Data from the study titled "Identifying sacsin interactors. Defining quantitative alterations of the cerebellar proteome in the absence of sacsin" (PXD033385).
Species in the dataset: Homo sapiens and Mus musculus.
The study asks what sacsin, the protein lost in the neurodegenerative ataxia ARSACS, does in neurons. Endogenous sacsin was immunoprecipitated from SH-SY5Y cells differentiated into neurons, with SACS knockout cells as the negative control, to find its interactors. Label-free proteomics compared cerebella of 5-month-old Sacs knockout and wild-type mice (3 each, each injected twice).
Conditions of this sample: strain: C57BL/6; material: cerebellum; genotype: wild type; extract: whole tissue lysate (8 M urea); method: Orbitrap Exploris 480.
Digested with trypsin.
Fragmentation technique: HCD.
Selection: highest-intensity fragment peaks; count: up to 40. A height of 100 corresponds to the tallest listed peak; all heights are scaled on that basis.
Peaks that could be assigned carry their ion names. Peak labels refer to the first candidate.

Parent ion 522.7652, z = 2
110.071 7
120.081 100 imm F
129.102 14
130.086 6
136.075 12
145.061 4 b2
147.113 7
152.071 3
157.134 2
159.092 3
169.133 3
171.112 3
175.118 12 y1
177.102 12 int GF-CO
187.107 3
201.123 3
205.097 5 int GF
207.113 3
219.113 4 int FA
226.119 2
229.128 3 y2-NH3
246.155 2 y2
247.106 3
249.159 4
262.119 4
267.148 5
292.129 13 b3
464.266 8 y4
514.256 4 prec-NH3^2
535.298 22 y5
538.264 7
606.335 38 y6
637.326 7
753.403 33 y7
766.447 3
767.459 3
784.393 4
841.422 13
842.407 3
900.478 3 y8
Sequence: SGFFAAAFAR
Match confidence: 0.99
Calculated mass: 1043.5189 Da; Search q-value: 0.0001; Order not fixed by the main ion series: S1-G2, A7-F8